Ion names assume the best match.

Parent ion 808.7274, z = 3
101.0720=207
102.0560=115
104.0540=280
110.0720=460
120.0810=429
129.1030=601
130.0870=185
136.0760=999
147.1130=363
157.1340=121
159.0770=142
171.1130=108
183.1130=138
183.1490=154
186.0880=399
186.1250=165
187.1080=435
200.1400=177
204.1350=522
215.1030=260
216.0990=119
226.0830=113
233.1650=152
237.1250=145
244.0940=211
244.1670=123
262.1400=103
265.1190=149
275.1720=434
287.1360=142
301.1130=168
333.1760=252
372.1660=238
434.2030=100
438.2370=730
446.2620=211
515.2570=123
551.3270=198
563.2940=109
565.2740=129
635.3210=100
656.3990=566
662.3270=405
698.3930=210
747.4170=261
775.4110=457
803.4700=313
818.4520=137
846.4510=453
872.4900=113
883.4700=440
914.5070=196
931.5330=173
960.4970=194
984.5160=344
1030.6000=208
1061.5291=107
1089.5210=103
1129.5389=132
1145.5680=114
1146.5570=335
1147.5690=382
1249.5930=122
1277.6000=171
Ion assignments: 147.1130 = y1, 204.1350 = y2, 275.1720 = y3, 438.2370 = y4, 551.3270 = y5, 698.3930 = y6, 883.4700 = y8, 984.5160 = y9, 1147.5690 = y10, 515.2570 = b4, 662.3270 = b5, 775.4110 = b6, 846.4510 = b7, 960.4970 = b8, 1146.5570 = b10, 1277.6000 = b11, 129.1030 = y1-H2O, 130.0870 = y1-NH3, 186.1250 = y2-H2O, 187.1080 = y2-NH3, 1129.5389 = b10-NH3, 565.2740 = b10-NH3(2+), 101.0720 = a1, 747.4170 = a6, 818.4520 = a7, 159.0770 = int TG, 186.0880 = int AN, 216.0990 = int NE-CO, 226.0830 = int NE-H2O, 237.1250 = int YT-CO, 244.0940 = int NE, 265.1190 = int YT, 287.1360 = int TGQ, 301.1130 = int NEG, 434.2030 = int TGQF, 102.0560 = imm(E), 104.0540 = imm(M), 120.0810 = imm(F), 136.0760 = imm(Y)
Candidates:
* QRETFIANEGMYTGQFIYAGK - 99%
Modified residues: none
Elemental formula: C109H162N28O33S
Backbone bonds with an ion: 15 of 20
Residues whose order the peaks leave open: Q1-T4, E9-G10, G14-Q15

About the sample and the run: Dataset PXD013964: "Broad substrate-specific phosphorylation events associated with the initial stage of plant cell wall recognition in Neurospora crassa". Source species: Neurospora crassa. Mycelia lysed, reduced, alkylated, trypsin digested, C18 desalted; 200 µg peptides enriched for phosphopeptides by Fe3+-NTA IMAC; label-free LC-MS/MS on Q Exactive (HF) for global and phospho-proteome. Sample details: strain: FGSC 2489; genotype: wild type; medium: Vogel's salts, pre-grown on 2% sucrose; treatment: D-xylose; dose: 2 mM; time: 2 minute. The peptides come from proteins digested with trypsin.